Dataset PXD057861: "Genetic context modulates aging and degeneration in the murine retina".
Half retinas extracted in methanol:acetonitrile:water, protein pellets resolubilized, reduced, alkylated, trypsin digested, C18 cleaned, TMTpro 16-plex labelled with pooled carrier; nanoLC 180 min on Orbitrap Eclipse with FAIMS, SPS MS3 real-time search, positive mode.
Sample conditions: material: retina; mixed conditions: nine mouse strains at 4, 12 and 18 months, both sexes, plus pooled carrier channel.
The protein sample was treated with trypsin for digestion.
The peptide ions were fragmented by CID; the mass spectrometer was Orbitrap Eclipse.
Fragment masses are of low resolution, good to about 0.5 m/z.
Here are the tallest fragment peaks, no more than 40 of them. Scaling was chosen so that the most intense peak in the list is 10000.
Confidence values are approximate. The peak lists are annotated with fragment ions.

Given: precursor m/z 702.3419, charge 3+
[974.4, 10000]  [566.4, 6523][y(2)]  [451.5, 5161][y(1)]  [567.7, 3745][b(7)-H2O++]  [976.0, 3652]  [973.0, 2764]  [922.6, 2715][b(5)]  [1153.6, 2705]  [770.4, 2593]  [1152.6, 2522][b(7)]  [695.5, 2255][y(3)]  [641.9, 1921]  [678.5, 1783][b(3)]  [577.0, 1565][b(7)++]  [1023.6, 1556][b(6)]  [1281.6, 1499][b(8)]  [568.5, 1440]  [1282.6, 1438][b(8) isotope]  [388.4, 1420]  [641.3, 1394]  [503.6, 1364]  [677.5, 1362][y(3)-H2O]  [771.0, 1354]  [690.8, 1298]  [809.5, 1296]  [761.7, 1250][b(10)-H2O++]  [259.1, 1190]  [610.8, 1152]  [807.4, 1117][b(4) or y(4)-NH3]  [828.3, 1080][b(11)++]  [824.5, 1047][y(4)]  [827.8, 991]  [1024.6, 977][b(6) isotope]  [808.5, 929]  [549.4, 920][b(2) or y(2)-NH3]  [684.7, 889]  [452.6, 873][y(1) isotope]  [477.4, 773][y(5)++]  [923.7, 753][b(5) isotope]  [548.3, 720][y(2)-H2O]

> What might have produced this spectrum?
1. (+304.21)-MIEEDTEEEEDK(+304.21), probability 0.99

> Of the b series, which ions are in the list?
b3, b5, b6, b7, b8 and b11.